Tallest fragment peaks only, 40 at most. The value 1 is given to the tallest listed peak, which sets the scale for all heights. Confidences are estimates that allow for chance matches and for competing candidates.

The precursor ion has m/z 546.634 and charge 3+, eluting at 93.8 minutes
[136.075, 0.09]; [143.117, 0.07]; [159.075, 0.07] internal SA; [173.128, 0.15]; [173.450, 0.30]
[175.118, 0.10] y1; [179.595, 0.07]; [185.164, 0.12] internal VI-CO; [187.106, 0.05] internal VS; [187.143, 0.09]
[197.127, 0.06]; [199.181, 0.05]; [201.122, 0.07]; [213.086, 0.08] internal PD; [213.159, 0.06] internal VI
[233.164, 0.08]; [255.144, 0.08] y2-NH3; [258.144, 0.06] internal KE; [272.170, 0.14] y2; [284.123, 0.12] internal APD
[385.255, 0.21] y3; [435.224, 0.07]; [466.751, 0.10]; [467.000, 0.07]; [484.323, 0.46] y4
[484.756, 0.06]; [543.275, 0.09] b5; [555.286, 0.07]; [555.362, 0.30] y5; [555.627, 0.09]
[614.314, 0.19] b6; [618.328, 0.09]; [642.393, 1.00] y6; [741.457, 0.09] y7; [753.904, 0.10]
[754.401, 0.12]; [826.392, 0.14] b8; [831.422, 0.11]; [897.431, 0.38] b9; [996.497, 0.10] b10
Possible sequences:
- DKEGIAPDAVSAVIPR, 0.99
Modified residues: none
Backbone bonds with an ion: 10 of 15
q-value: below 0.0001
Source protein: Valine--tRNA ligase (valS, C0D147)
Residues: 787-802
Organism: [Clostridium] asparagiforme
Observed mass: 1636.880 Da

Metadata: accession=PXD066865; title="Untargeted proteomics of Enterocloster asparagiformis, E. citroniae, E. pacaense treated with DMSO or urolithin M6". Experimental condition: material: cell lysate; treatment: vehicle (DMSO); time: 4 h. enzyme=trypsin. MS used: Orbitrap Fusion.